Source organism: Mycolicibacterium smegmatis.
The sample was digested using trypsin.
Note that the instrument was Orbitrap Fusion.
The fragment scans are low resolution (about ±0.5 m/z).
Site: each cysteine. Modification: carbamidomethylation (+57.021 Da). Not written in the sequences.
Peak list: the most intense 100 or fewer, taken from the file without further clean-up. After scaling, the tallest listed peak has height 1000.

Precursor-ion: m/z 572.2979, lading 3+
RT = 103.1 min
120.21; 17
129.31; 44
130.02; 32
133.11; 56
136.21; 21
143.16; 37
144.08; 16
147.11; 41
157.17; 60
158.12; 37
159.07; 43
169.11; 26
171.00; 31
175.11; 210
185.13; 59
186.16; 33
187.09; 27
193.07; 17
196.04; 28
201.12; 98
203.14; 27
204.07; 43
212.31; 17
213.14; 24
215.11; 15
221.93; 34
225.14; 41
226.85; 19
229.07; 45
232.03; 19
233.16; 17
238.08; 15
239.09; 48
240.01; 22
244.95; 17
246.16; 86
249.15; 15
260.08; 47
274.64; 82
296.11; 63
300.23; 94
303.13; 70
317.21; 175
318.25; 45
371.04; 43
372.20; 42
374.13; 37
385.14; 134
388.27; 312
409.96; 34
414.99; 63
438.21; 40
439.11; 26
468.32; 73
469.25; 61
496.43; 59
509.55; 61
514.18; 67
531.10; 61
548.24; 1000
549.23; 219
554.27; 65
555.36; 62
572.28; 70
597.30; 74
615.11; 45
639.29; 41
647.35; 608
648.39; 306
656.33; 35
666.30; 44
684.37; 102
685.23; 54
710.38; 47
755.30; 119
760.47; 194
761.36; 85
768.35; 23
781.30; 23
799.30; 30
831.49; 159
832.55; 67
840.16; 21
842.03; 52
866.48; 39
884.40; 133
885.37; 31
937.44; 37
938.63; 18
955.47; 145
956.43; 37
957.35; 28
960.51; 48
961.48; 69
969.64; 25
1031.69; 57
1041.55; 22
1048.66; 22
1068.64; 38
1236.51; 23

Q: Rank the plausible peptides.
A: LGVDEGLAEALVCAAAR
Estimated probability: 0.99
Other candidates: none

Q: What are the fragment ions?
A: 175.11 -> y1+ | 246.16 -> y2+ | 317.21 -> y3+ | 388.27 -> y4+ | 548.24 -> y5+ | 274.64 -> y5++ | 647.35 -> y6+ | 760.47 -> y7+ | 831.49 -> y8+ | 960.51 -> y9+ | 385.14 -> b4+ | 514.18 -> b5+ | 684.37 -> b7+ | 755.30 -> b8+ | 884.40 -> b9+ | 955.47 -> b10+ | 1068.64 -> b11+ | 300.23 -> y3-NH3+ | 866.48 -> b9-H2O+ | 937.44 -> b10-H2O+ | 143.16 -> a2+ | 549.23 -> y5+ M+1 | 648.39 -> y6+ M+1 | 685.23 -> b7+ M+1 | 761.36 -> y7+ M+1 | 832.55 -> y8+ M+1 | 885.37 -> b9+ M+1 | 938.63 -> b10-H2O+ M+1 | 956.43 -> b10+ M+1

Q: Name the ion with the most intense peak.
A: The peak at m/z 548.24 is the ion y5+, which here means the last 5 residues (CAAAR), charge 1+.

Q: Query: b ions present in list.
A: b4, b5, b7, b8, b9, b10 and b11.

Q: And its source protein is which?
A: NUDIX hydrolase (MSMEI_1017, I7FIX8), residues 76 to 92.